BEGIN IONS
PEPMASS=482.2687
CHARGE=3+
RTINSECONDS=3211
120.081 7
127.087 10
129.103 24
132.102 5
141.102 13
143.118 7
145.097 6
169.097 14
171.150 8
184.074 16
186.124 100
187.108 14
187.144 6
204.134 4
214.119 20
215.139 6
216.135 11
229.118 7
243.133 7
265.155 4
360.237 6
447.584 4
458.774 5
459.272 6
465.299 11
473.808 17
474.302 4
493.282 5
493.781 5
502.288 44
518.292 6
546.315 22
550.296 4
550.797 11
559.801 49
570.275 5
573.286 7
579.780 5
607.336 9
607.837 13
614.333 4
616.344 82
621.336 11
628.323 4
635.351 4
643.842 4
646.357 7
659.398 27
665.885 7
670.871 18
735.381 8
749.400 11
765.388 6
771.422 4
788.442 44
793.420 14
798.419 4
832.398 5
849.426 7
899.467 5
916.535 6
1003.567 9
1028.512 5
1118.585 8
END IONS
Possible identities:
  NVIDSKELWRGK: very strong
Mods: none | Elemental formula: C64H105N19O19 | Theoretical neutral mass: 1443.7834 Da | Cleavages seen: 10 of 11 | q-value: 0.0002 | Protein: Mdm2-binding protein (MTBP, Q96DY7) | Residues: 231-242 | Species: Homo sapiens | Residues whose order the peaks leave open: G11-K12
Peak annotations:
y1-18: 129.10
a2: 186.12
y2-17: 187.11
y2: 204.13
b2: 214.12
int EL-28: 215.14
int SK: 216.14
int ID: 229.12
int EL: 243.13
y3: 360.24
y7^2+: 458.77
y7^2+ isotope: 459.27
y8-18^2+: 493.28
y8-18^2+ isotope: 493.78
y8^2+: 502.29
y4: 546.32
y9-18^2+: 550.80
y9^2+: 559.80
y10-18^2+: 607.34
y10-18^2+ isotope: 607.84
y10^2+: 616.34
b10^2+: 621.34
y5: 659.40
y11^2+: 665.89
y6-17: 771.42
y6: 788.44
y7: 916.54
y8: 1003.57

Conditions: Taxon: Homo sapiens. Conditions of this sample: clinical group: acute myeloid leukemia; extract: HLA-bound peptides (immunoprecipitation). The workflow contained no protease digestion step. Fragmentation used: HCD.